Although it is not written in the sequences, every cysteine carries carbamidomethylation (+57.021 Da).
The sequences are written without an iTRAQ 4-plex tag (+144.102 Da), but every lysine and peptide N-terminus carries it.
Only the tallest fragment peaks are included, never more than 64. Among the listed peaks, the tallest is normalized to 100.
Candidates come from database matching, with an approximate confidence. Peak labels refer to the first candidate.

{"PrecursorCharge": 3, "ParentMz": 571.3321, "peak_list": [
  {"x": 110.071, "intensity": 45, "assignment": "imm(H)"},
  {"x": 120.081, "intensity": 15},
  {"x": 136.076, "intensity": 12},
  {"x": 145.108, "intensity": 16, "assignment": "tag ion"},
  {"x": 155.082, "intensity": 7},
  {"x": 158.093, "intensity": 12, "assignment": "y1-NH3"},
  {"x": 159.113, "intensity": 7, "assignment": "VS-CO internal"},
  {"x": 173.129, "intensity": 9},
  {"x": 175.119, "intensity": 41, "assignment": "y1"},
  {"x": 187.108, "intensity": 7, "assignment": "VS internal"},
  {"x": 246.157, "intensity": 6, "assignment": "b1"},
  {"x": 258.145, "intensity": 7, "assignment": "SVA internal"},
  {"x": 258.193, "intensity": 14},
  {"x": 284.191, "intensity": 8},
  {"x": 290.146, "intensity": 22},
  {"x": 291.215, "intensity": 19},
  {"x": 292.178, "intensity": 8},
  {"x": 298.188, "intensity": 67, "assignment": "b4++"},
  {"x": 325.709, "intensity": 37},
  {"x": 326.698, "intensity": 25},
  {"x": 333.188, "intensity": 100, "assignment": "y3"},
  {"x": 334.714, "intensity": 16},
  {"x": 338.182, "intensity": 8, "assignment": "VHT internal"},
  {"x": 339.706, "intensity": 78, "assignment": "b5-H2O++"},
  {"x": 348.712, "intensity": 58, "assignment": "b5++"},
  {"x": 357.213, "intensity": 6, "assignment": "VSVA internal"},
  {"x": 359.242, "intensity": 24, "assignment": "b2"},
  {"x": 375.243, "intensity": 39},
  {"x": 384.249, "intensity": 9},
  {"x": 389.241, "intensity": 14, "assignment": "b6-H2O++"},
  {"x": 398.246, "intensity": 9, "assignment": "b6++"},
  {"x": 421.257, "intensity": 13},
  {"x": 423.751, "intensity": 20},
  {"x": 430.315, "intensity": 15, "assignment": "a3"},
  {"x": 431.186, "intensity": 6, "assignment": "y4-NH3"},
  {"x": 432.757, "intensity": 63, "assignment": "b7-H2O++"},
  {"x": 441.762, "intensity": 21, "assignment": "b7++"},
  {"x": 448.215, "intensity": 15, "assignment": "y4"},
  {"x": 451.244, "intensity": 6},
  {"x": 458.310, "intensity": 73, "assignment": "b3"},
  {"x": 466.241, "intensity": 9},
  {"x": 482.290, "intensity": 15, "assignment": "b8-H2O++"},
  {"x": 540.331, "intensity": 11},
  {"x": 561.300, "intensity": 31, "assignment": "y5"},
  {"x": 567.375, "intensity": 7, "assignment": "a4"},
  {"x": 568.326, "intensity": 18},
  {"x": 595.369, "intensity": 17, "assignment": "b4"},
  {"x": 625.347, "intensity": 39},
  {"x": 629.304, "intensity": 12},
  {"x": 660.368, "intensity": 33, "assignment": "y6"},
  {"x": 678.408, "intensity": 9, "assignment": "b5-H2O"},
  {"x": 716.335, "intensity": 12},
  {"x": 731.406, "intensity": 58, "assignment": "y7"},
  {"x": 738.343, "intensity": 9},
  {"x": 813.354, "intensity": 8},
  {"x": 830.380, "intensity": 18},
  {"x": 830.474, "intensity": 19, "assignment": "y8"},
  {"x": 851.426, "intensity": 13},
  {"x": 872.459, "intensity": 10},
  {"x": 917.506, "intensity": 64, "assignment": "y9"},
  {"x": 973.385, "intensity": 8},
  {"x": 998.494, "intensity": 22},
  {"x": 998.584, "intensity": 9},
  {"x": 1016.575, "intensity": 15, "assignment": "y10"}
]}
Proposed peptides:
#1 TLVHTVSVAVIDGTR (0.99)
Share of listed intensity explained: 67%
Protein's organism: Mus musculus
Neutral mass: 1710.974 Da

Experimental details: The biological source of the sample is Mus musculus. Experimental condition: material: sperm; itraq mix: Cmtm4 knockout and wild type. Digested with trypsin. MS instrument: Q Exactive.